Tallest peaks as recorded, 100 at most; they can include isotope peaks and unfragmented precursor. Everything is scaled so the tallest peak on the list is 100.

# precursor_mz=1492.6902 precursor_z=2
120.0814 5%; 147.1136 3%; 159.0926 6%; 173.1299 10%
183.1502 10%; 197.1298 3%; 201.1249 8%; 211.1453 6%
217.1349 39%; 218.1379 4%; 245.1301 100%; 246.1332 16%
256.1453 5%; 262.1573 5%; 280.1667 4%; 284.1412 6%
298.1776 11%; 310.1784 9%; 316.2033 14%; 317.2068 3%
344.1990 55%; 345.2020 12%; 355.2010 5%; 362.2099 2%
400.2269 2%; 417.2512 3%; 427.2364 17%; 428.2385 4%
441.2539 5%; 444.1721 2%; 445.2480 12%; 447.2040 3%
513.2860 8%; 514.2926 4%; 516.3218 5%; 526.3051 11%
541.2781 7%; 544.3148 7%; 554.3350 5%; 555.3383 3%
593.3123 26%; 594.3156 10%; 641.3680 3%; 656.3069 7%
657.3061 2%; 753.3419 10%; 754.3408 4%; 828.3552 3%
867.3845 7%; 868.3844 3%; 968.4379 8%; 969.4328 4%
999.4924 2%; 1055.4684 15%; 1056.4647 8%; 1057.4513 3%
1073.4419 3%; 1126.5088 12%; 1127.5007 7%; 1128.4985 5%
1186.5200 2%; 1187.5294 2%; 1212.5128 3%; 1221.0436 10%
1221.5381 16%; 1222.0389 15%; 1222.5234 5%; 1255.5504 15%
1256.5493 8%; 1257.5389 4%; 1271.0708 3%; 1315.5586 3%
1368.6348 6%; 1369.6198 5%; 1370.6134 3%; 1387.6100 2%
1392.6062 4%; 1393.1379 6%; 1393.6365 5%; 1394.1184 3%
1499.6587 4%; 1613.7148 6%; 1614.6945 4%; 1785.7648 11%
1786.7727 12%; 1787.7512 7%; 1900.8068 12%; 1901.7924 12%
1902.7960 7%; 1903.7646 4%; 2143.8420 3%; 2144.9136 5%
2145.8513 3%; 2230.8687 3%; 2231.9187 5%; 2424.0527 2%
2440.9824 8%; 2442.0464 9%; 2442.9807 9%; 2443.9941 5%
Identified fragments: y1 +K 147.1136 | y2 +Y 310.1784 | y4 +PW 593.3123 | y5 +C[Carbamidomethyl] 753.3419 | y6 +N 867.3845 | y7 +T 968.4379 | y8 +S 1055.4684 | y9 +A 1126.5088 | y10 +E 1255.5504 | y11 +I 1368.6348 | y12 +M 1499.6587 | y13 +N 1613.7148 | y15 +GD 1785.7648 | y16 +N[Deamidated] 1900.8068 | y21²⁺ 1221.0436 | b2 +TV 201.1249 | b3 +P 298.1776 | b4 +F 445.2480 | b5 +V 544.3148 | b6 +P 641.3680 | y21-NH3 2424.0527 | y21-NH3²⁺ 1212.5128 | b3-H2O 280.1667 | b4-H2O 427.2364 | b5-H2O 526.3051 | a2 173.1299 | a4 417.2512 | a5 516.3218 | int(VPF) 344.1990 | int(PISG) 355.2010 | int(PFVP) 441.2539 | int(C[Carbamidomethyl]PW) 444.1721 | int(PWY) 447.2040 | int(PISGW) 541.2781 | int(PFVPI) 554.3350 | int(PISGWN[Deamidated]) 656.3069 | F immonium 120.0814 | W immonium 159.0926 | int(VPF) M+1 345.2020 | b4-H2O M+1 428.2385 | int(PFVPI) M+1 555.3383 | y4 M+1 594.3156 | int(PISGWN[Deamidated]) M+1 657.3061 | y5 M+1 754.3408 | y6 M+1 868.3844 | y7 M+1 969.4328 | y8 M+1 1056.4647 | y21²⁺ M+1 1221.5381 | y21²⁺ M+2 1222.0389 | y10 M+1 1256.5493 | y15 M+1 1786.7727
Best match: TVPFVPISGWN[Deamidated]GDNMIEASTNC[Carbamidomethyl]PWYK
Reliability: very likely
PTMs: deamidation on N11 and carbamidomethylation on C22; Calculated monoisotopic mass: 2983.3521 Da; Error: +4.6 ppm; Backbone bonds with an ion: 19 of 25; Protein's organism: Candida albicans; Precursor neutral mass: 2983.366 Da; Stretches of unproven order: T1-V2, I7-W10, G12-D13, P23-W24

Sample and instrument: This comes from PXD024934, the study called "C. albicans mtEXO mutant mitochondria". Species sampled: Candida albicans. The proteins underwent trypsin digestion. How were the spectra acquired? On LTQ Orbitrap Elite, using HCD.